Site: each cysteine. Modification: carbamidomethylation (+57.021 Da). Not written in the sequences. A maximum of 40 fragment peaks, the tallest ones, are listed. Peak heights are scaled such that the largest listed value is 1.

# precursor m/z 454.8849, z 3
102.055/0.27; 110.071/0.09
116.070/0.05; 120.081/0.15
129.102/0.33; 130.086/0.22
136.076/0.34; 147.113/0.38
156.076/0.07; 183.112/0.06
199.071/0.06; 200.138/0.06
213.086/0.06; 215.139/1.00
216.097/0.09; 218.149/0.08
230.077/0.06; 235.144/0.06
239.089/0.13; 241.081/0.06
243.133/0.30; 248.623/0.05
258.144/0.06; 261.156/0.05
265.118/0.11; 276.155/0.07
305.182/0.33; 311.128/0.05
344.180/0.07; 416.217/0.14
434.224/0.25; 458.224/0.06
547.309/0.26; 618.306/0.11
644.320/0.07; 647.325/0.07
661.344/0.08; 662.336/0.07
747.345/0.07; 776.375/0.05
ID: IETNENN(+0.98)LESAK
Estimated probability: 70%
Also possible: IETNEN(+0.98)NLESAK 25%
Measured neutral mass: 1361.633 Da
Identified fragments (first sequence): Imm-E (102.06); y1-H2O (129.10); y1-NH3 (130.09); y1 (147.11); y2-H2O (200.14); a2 (215.14); internal TN (216.10); y2 (218.15); internal NN(+0.98) (230.08); b2 (243.13); y3 (305.18); b3 (344.18); y4-H2O (416.22); y4 (434.22); b4 (458.22); y5 (547.31); y6-H2O (644.32); y6 (662.34); y7 (776.38)

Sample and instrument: The sample is from Homo sapiens. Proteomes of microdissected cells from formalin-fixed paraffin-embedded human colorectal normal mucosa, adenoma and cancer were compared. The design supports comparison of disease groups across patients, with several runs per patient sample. The protein sample was treated with trypsin for digestion. Fragmentation was carried out by HCD.